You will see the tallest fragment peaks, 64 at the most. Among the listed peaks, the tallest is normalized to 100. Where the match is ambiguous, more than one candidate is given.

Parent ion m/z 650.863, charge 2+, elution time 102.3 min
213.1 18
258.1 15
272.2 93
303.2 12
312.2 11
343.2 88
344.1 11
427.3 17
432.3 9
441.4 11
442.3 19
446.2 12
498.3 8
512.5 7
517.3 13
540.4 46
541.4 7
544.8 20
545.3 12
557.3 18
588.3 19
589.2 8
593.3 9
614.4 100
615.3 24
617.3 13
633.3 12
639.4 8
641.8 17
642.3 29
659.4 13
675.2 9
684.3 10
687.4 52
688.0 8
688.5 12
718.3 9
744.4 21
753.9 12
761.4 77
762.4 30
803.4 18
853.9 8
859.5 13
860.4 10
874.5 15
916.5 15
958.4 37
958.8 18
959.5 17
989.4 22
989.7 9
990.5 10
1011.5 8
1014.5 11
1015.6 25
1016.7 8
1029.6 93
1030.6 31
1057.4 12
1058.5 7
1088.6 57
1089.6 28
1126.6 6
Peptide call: IVVDLFGDVAPR (99%)
Formula: C60H97N15O17
Monoisotopic mass: 1299.7187 Da
Intensity explained: 70%
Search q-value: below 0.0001
Assignments: 272.2 y2; 343.2 y3; 442.3 y4; 557.3 y5; 614.4 y6; 761.4 y7; 874.5 y8; 989.4 y9; 1088.6 y10; 544.8 y10++; 213.1 b2; 312.2 b3; 427.3 b4; 540.4 b5; 687.4 b6; 859.5 b8; 958.4 b9; 1029.6 b10; 1126.6 b11; 1011.5 b10-H2O; 512.5 a5; 659.4 a6; 744.4 b7 or y7-NH3; 641.8 p-H2O++; 541.4 b5 M+1; 615.3 y6 M+1; 762.4 y7 M+1; 1030.6 b10 M+1; 1089.6 y10 M+1

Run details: organism=Prymnesium parvum. Recorded for this sample: strain: 12B1; material: lyophilized cell pellet; extract: tryptic peptides (urea/SDS lysate). Proteolysis was carried out with trypsin. Fragmentation: CID; instrument: Orbitrap Fusion. Expect fragment mass errors of up to 0.5 m/z.